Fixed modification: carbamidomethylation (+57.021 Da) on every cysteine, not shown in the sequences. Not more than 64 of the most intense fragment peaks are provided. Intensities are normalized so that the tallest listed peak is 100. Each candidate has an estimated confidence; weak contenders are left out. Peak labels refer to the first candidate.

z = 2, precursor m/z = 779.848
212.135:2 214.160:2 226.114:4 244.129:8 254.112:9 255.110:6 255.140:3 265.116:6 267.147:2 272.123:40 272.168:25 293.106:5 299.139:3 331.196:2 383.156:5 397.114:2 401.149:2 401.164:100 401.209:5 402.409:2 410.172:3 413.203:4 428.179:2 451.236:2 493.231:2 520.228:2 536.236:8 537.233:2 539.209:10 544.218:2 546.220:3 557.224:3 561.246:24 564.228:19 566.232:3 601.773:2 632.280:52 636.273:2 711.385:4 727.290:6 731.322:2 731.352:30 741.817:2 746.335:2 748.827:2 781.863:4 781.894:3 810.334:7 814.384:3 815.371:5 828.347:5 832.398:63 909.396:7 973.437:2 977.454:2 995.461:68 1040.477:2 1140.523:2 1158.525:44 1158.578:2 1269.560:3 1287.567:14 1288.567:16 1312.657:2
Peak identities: y2 +PR 272.168 | y3 +E 401.209 | y4 +C 561.246 | y5 +A 632.280 | y6 +V 731.352 | y7 +T 832.398 | y8 +Y 995.461 | y9 +Y 1158.525 | y10 +E 1287.567 | b3 +[Formyl]-GSV 272.123 | b4 +E 401.164 | b5 +Y 564.228 | b6 +Y 727.290 | b7 +T 828.347 | y4-NH3 544.218 | y7-H2O 814.384 | y7-NH3 815.371 | y8-H2O 977.454 | y9-H2O 1140.523 | y10-H2O 1269.560 | b3-H2O 254.112 | b4-H2O 383.156 | b5-H2O 546.220 | b7-H2O 810.334 | b8-H2O 909.396 | a3 244.129 | a5 536.236 | internal YT 265.116 | internal YYT-H2O 410.172 | internal YYT 428.179 | internal EYYT 557.224 | y10 M+1 1288.567
Peptide matches: {"[Formyl]-GSVEYYTVACEPR": "85%"}
Cleavages seen: 9 of 12 | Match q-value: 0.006 | Measured neutral mass: 1557.681 Da

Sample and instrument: The sample analysed here came from Mus musculus. Sample conditions: material: spleen macrophages; health: beta-thalassemia; genotype: Hbbth3/+ (heterozygous beta1/beta2 globin deletion). Digestion protease: trypsin. Instrument = timsTOF Pro 2.